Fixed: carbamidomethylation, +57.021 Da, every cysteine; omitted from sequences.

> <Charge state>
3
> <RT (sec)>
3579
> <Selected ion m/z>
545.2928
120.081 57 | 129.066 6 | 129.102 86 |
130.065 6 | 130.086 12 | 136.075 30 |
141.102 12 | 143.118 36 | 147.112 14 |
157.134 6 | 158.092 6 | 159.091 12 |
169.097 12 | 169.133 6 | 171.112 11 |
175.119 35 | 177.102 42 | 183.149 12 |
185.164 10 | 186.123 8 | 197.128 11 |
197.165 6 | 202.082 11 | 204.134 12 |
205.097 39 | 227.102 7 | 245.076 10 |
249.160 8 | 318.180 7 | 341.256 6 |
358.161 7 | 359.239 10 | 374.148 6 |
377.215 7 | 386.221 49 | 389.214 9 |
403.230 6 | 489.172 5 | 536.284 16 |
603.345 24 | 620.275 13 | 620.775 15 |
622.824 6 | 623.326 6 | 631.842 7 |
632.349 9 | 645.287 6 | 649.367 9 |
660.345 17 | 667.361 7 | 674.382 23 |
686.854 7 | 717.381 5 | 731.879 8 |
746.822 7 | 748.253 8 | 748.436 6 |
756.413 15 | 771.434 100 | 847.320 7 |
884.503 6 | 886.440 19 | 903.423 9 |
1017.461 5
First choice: ALRN(+0.98)GFPEVIFGQGK
Estimated confidence: good, 90%
Elemental formula: C75H116N20O21; Calculated mass: 1632.8624 Da; Matched intensity: 28%; Bond coverage: 7 of 14; Measured neutral mass: 1632.857 Da; Order not shown by the fragments: A1-F6, P7-E8, G12-Q13
Matched peaks: [(120.081, "immonium F"), (129.102, "y(1)-H2O"), (130.086, "y(1)-NH3"), (147.112, "y(1)"), (157.134, "a(2)"), (186.123, "y(2)-H2O"), (204.134, "y(2)"), (389.214, "y(4)"), (536.284, "y(5)"), (632.349, "a(6)"), (649.367, "y(6)"), (660.345, "b(6)"), (748.436, "y(7)"), (886.440, "b(8)")]

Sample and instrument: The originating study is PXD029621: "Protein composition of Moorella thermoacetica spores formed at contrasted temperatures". The sample was sourced from Moorella thermoacetica ATCC 39073. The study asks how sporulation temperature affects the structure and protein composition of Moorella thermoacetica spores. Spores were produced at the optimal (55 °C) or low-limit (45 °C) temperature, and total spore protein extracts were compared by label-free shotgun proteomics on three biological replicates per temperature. Digestion was done with trypsin. Note that the data were acquired on Exactive Plus with HCD fragmentation.